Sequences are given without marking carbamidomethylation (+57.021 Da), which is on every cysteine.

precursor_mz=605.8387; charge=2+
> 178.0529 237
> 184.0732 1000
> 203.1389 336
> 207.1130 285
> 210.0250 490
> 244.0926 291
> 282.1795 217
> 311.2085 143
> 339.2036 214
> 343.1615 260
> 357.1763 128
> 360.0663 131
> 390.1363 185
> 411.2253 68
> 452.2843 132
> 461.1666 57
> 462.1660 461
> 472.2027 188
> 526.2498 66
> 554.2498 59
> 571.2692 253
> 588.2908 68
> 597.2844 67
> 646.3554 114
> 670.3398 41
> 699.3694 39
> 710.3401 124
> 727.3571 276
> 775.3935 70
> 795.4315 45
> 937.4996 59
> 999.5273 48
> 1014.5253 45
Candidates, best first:
- VDINEVGPLALA: 90%
Mods: none; Theoretical neutral mass: 1209.6605 Da; Precursor mass error: +1.9 ppm; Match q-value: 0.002; Precursor neutral mass: 1209.663 Da; Termini: one end was not made by the enzyme
Assigned peaks: 203.1389 -> y2, 554.2498 -> b5-17, 571.2692 -> b5, 670.3398 -> b6, 699.3694 -> a7, 710.3401 -> b7-17, 727.3571 -> b7, 937.4996 -> b9

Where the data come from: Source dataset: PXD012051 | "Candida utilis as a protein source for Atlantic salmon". The specimen is from Salmo salar. Sample conditions: material: blood plasma. Enzyme used for proteolysis: trypsin. Run on Q Exactive.